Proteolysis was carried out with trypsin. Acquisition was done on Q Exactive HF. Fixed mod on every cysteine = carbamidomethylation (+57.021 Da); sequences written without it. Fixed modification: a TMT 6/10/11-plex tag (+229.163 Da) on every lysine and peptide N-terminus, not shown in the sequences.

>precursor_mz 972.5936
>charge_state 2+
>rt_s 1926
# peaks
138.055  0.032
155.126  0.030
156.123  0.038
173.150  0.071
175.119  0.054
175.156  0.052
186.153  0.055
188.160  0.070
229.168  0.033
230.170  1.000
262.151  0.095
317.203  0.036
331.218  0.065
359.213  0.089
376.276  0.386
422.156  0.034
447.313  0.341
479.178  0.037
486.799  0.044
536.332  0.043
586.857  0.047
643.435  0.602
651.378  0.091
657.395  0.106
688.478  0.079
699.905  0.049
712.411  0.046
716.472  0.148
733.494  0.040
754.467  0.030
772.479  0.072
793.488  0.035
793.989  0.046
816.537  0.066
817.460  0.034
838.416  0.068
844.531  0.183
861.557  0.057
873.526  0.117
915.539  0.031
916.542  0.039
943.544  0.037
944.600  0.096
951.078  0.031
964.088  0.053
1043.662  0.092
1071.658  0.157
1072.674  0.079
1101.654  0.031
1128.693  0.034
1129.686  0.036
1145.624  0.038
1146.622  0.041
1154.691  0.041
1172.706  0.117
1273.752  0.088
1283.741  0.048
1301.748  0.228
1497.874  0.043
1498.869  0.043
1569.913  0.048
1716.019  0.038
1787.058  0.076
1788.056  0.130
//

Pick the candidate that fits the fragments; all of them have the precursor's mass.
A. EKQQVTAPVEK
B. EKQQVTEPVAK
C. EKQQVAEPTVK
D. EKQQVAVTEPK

Final answer: B, EKQQVTEPVAK.

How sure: confident
Annotation: 230.170 is intact tag, 643.435 is y4, 376.276 is y1, 447.313 is y2, 1301.748 is b7, 844.531 is b3, 1071.658 is b5, 716.472 is b2, 873.526 is y6, 1172.706 is b6, 1043.662 is a5, 651.378 is b7++, 359.213 is b1, 1273.752 is a7, 688.478 is a2, 772.479 is y5, 816.537 is a3, 331.218 is a1, 699.905 is b8++, 1283.741 is b7-H2O, 586.857 is b6++, 793.989 is y10++ isotope, 486.799 is y7++, 1498.869 is b9 isotope, 1497.874 is b9, 536.332 is b5++, 1154.691 is b6-H2O, 793.488 is y10++, 754.467 is y5-H2O